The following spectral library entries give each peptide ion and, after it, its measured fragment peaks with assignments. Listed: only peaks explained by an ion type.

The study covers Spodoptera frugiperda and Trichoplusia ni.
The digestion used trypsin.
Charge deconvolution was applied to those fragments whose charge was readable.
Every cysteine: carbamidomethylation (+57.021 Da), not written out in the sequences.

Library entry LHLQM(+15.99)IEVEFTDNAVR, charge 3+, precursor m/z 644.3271
110.0715;36.0 "imm(H)"
120.0809;100.0 "imm(F)"
175.1189;57.5 "y1"
215.1391;20.9 "int(IE-28)"
243.1334;14.7 "int(IE)"
251.1501;21.9 "b2"
459.2669;45.1 "y4"
492.2925;20.3 "b4"
574.2907;19.9 "y5"
639.3273;59.0 "b5"
675.3348;29.6 "y6"
752.4124;18.8 "b6"
822.4093;45.5 "y7"
881.4526;26.8 "b7"
951.4513;29.7 "y8"
1050.5229;19.1 "y9"
Confidence: very strong

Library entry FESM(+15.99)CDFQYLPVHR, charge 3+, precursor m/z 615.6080
110.0717;54.2 "imm(H)"
120.0811;100.0 "imm(F)"
133.0431;7.1 "imm(C(cam))"
136.0758;53.6 "imm(Y)"
175.1191;37.8 "y1"
235.0747;6.2 "int(SM(+15.99))"
249.1233;17.2 "a2"
277.1165;9.6 "b2"
295.1507;8.0 "y2-17"
312.1804;8.3 "y2"
491.2726;7.3 "y4-17"
508.2992;90.6 "y4"
621.3834;13.7 "y5"
784.4464;19.1 "y6"
786.2430;12.8 "b6"
912.5063;6.1 "y7"
Confidence: very strong

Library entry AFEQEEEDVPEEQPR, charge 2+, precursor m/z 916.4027
240.0980;15.4 "int(EQ-18)"
255.1455;4.0 "y2-17"
258.1091;14.3 "int(EQ)"
272.1730;16.0 "y2"
277.1189;6.4 "int(FE)"
348.1552;7.0 "b3"
369.1404;5.7 "int(EQE-18)"
387.1502;6.6 "int(EQE)"
400.2304;11.6 "y3"
405.1776;3.0 "int(FEQ)"
476.2138;2.3 "b4"
484.2050;5.7 "int(PEEQ)"
529.2732;10.9 "y4"
605.2562;4.4 "b5"
738.3427;4.3 "y6-17"
755.3683;100.0 "y6"
854.4366;33.1 "y7"
969.4623;19.2 "y8"
1098.5067;17.2 "y9"
1209.5331;3.8 "y10-18"
1227.5496;19.7 "y10"
1338.5806;4.7 "y11-18"
1356.5912;15.7 "y11"
1467.6321;3.6 "y12-17"
Confidence: very strong

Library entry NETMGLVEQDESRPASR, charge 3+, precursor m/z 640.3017
175.1190;20.8 "y1"
216.0978;28.5 "a2"
226.0822;23.9 "b2-18"
227.0662;6.8 "b2-17"
244.0927;37.3 "b2"
290.1170;8.6 "int(TMG)"
327.1297;16.0 "b3-18"
345.1402;10.9 "b3"
430.2415;24.4 "y4"
673.3743;17.4 "y6"
802.4157;25.1 "y7"
1045.5048;23.9 "y9"
1157.5172;8.4 "y10-17"
1174.5425;23.2 "y10"
1273.6124;45.3 "y11"
1386.6953;18.4 "y12"
1443.7170;100.0 "y13"
1574.7562;62.5 "y14"
1675.8044;72.8 "y15"
Confidence: very strong

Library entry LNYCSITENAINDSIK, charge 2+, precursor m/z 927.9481
129.1025;32.7 "y1-18"
130.0865;15.8 "y1-17"
133.0431;13.1 "imm(C(cam))"
136.0758;74.5 "imm(Y)"
147.1129;30.9 "y1"
183.1130;16.7 "int(SI-18)"
201.1236;12.3 "int(SI)"
211.1074;16.9 "b2-17"
228.1344;100.0 "b2"
299.1715;18.2 "int(NAI)"
324.1005;13.7 "int(YC)"
347.2292;17.5 "y3"
391.1984;32.3 "b3"
576.3000;40.2 "y5"
689.3851;16.0 "y6"
760.4217;16.2 "y7"
874.4651;24.5 "y8"
1003.5097;19.8 "y9"
1104.5551;63.2 "y10"
1217.6437;17.1 "y11"
1304.6722;31.9 "y12"
1464.7073;13.1 "y13"
Confidence: very strong